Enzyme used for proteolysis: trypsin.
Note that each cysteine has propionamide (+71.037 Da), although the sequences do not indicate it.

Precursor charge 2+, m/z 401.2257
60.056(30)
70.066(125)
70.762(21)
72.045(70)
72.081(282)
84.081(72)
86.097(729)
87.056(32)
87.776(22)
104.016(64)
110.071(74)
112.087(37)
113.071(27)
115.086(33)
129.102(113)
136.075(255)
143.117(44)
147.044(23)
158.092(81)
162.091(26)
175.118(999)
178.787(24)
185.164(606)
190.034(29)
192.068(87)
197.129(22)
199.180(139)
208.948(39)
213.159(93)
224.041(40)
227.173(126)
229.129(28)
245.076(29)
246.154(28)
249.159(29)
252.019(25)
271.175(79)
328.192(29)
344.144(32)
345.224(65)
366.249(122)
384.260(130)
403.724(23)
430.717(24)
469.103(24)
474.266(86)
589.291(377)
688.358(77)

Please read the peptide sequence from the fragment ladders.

The precursor m/z of 401.2257 at charge 2+ translates to a neutral mass of 800.437 Da.

y-ion series, C-terminus onward, starting at 19.018 (water plus a proton):
y1 175.118: +156.100 = R
y2 246.154: +71.036 = A
y3 345.224: +99.070 = V
y4 474.266: +129.042 = E
y5 589.291: +115.025 = D
y6 688.358: +99.067 = V
From: last y ion; to: whole peptide (MH+); difference: 113.09 = L/I

For the matched peptide, LVDEVAR, the calculated mass is 800.439 Da. These steps cannot tell L from I.

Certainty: firm
Fragment matches:
175.118: y1
86.097: immonium L/I
185.164: a2
589.291: y5
72.081: immonium V
213.159: b2
474.266: y4
158.092: y1-17
688.358: y6
345.224: y3
112.087: immonium R-17
344.144: internal VDE
245.076: internal DE
229.129: y2-17
246.154: y2